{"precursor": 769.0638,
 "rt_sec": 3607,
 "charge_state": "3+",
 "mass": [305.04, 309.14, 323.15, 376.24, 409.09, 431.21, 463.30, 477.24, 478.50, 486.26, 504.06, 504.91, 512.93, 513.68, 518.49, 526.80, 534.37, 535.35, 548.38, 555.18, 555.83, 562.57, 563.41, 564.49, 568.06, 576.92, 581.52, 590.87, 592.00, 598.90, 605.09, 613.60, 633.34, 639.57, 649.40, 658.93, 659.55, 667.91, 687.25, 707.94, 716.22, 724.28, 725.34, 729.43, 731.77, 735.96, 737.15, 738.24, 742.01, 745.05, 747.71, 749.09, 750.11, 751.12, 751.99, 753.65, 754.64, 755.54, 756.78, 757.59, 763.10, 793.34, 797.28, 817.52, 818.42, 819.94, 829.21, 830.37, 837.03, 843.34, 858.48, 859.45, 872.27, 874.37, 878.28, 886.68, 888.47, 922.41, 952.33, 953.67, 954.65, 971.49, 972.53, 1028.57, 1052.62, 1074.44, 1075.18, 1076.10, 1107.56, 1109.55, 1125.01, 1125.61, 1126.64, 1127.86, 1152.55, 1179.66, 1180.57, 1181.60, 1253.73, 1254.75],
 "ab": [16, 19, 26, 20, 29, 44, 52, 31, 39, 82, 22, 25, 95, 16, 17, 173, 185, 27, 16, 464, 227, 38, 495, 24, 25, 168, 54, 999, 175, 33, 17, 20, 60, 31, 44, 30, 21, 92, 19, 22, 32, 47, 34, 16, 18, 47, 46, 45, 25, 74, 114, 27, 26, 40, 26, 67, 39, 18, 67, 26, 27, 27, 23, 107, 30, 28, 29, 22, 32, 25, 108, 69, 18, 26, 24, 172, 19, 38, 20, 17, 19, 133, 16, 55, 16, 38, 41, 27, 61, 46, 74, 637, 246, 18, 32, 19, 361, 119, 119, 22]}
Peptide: [+229.1629]-ATC[+57.0215]APQH[+57.0215]GAPGPGPADASK[+229.1629]
Match probability: 90%
Mods: a TMT 6/10/11-plex tag on the N-terminus, carbamidomethylation on C3, carbamidomethylation on H7 and a TMT 6/10/11-plex tag on K19
Elemental formula: C92[13C]8H159N27[15N]2O31S
Explained intensity: 64%
Protein match: Filamin-A (FLNA, P21333)
Protein positions: 2541-2559
Observed mass: 2304.170 Da
Stretches of unproven order: A1-A4, P5-Q6, P12-G13, P14-A15
Identified fragments:
376.24,y1
463.30,y2
534.37,y3
649.40,y4
817.52,y6
971.49,y8
486.26,y8(2+)
1028.57,y9
1125.61,y10
563.41,y10(2+)
598.90,y11(2+)
1253.73,y12
837.03,y15(2+)
633.34,b4
858.48,b6
526.80,b7(2+)
1109.55,b8
555.18,b8(2+)
1180.57,b9
590.87,b9(2+)
667.91,b11(2+)
886.68,b16(2+)
535.35,y3+i
818.42,y6+i
859.45,b6+i
972.53,y8+i
1126.64,y10+i
1181.60,b9+i
1254.75,y12+i

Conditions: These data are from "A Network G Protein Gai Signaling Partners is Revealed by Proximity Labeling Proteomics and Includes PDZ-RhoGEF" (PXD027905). The sample was taken from Homo sapiens. The digestion used trypsin. Instrument and fragmentation method: Orbitrap Fusion, CID. Fragments were measured at unit resolution, so match them within 0.5 m/z.